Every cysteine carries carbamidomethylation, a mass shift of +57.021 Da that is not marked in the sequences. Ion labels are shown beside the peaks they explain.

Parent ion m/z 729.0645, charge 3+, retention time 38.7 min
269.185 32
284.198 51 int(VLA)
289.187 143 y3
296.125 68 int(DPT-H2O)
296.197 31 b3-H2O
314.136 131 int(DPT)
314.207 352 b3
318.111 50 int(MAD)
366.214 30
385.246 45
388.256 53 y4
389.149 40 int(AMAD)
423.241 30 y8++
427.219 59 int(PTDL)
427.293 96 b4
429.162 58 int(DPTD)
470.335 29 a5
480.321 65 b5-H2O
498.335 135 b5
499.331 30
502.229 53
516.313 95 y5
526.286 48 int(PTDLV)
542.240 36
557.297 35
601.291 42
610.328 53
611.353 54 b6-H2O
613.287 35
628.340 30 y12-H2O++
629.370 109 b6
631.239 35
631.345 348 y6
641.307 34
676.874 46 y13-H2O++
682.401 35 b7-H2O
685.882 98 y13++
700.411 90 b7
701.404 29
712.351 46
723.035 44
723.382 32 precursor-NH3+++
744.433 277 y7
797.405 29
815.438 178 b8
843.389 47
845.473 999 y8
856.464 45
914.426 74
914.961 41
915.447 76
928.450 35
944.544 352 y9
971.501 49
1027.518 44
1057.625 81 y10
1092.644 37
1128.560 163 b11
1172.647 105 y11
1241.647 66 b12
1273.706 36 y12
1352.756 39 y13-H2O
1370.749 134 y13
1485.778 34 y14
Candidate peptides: {"TLVLAMADPTDLVTLDQVAAK": "99%"}
Precursor error: +0.2 ppm
Intensity explained: 82%
Cleavages seen: 16 of 20
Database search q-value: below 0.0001
Stretches of unproven order: T1-V3, A19-K21

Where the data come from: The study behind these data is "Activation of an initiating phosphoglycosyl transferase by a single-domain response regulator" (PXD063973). The biological source of the sample is Myxococcus xanthus DK 1622. Conditions of this sample: strain: DK1622 background; material: cells. Proteins were digested with trypsin. Instrument = Orbitrap Exploris 480; fragmentation = HCD.